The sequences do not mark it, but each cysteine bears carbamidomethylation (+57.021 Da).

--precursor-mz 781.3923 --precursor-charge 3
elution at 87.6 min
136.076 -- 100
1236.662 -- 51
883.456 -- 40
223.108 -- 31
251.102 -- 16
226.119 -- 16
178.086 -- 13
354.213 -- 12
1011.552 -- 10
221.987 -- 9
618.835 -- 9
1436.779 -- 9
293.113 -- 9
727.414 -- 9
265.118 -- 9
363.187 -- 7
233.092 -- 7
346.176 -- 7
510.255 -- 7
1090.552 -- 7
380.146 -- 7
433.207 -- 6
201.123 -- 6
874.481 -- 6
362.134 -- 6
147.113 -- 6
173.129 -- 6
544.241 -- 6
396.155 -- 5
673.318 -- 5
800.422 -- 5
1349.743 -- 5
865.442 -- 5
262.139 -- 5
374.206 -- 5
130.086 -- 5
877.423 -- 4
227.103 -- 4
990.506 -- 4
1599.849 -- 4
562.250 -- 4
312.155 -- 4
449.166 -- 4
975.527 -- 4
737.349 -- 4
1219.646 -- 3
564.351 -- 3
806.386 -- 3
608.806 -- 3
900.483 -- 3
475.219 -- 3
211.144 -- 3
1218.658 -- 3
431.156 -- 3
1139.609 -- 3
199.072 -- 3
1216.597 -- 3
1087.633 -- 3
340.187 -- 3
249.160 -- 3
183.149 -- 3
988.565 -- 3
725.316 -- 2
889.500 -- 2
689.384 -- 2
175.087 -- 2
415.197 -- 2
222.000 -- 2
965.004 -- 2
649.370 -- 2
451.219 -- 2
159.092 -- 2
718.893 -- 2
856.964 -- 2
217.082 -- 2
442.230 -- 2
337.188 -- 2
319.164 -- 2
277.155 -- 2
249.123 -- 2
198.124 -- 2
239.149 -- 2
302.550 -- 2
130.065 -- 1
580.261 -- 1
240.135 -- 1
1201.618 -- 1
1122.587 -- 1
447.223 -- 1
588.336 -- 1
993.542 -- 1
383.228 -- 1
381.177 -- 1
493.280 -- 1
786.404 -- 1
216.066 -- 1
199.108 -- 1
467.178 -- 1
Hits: {"YSYESLYSLPQKPLYFTDK": 0.99}
Modifications: none
Elemental formula: C112H160N22O33
Mass error: +1.4 ppm
Intensity explained: 77%
Cleavages seen: 17 of 18
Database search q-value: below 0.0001
Fragment matches: 147.113 = y1, 262.139 = y2, 363.187 = y3, 510.255 = y4, 673.318 = y5, 786.404 = y6, 883.456 = y7, 442.230 = y7 2+, 1011.552 = y8, 1139.609 = y9, 1236.662 = y10, 618.835 = y10 2+, 1349.743 = y11, 1436.779 = y12, 718.893 = y12 2+, 1599.849 = y13, 800.422 = y13 2+, 856.964 = y14 2+, 900.483 = y15 2+, 965.004 = y16 2+, 251.102 = b2, 130.086 = y1-NH3, 865.442 = y7-H2O, 993.542 = y8-H2O, 1122.587 = y9-NH3, 1218.658 = y10-H2O, 1219.646 = y10-NH3, 233.092 = b2-H2O, 396.155 = b3-H2O, 725.316 = b6-H2O, 223.108 = a2, 173.129 = int SL-CO, 183.149 = int LP-CO, 198.124 = int PQ-CO, 199.072 = int ES-H2O, 201.123 = int SL, 211.144 = int LP, 217.082 = int ES, 226.119 = int PQ, 249.123 = int FT, 249.160 = int LY-CO, 265.118 = int YE-CO, 277.155 = int LY, 293.113 = int YE, 354.213 = int PQK, 362.134 = int SYE-H2O, 374.206 = int PLY, 380.146 = int SYE, 451.219 = int SLYS, 467.178 = int SYES, 564.351 = int PQKPL, 727.414 = int PQKPLY, 737.349 = int PLYFTD, 136.076 = imm Y

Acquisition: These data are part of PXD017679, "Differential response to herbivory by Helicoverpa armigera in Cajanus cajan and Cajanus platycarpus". Origin (species): Cajanus cajan. Recorded for this sample: material: leaf. Digestion enzyme: trypsin. Source instrument: Q Exactive HF.